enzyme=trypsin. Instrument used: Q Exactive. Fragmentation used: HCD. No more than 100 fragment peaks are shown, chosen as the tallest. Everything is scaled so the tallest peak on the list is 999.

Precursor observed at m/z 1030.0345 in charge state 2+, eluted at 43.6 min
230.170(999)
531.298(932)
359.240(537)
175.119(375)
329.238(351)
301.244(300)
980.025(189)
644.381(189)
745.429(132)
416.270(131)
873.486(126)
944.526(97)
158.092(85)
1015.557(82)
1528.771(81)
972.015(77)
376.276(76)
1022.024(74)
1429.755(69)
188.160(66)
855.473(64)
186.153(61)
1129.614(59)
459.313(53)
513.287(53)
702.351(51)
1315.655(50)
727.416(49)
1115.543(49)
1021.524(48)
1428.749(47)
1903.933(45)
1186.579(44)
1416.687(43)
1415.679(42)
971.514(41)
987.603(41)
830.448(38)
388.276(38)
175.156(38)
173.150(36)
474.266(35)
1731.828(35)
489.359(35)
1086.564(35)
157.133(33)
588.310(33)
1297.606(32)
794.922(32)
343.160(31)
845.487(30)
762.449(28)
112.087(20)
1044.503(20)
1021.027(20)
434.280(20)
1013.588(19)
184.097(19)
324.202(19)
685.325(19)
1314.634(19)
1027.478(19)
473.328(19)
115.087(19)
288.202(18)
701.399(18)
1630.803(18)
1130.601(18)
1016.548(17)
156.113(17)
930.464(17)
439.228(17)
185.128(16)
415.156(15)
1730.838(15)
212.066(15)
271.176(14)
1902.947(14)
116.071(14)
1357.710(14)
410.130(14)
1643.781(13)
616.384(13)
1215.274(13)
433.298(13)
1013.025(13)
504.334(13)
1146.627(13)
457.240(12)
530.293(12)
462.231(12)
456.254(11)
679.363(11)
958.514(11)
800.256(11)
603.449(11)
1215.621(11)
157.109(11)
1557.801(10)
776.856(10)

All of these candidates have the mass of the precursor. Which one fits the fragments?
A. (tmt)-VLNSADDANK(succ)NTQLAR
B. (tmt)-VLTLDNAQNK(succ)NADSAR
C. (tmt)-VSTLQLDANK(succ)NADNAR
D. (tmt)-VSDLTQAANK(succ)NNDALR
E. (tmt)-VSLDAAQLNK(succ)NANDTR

Answer: D
The counts of b and y ions that match are 5 for A, 3 for B, 5 for C, 25 for D and 7 for E.

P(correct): 90%
Fragment matches: 112.087 R-17 immonium | 157.109 y1-18 | 157.133 internal AL-28 | 158.092 y1-17 | 175.119 y1 | 185.128 internal AL | 230.170 cleaved tag | 271.176 y2-17 | 288.202 y2 | 301.244 a1 | 329.238 b1 | 343.160 internal NK(succ) | 359.240 y3 | 388.276 a2 | 415.156 internal NNDA | 416.270 b2 | 456.254 y4-18 | 457.240 y4-17 | 474.266 y4 | 513.287 b3-18 | 531.298 b3 | 588.310 y5 | 616.384 a4 | 644.381 b4 | 679.363 b10^2 | 685.325 y6-17 | 702.351 y6 | 727.416 b5-18 | 745.429 b5 | 845.487 a6 | 855.473 b6-18 | 873.486 b6 | 930.464 y7 | 944.526 b7 | 1015.557 b8 | 1021.027 parent-18^2 | 1021.524 parent-17^2 | 1022.024 parent-17^2 isotope | 1027.478 y8-17 | 1044.503 y8 | 1115.543 y9 | 1129.614 b9 | 1186.579 y10 | 1297.606 y11-17 | 1314.634 y11 | 1357.710 b10 | 1415.679 y12 | 1416.687 y12 isotope | 1528.771 y13 | 1730.838 y15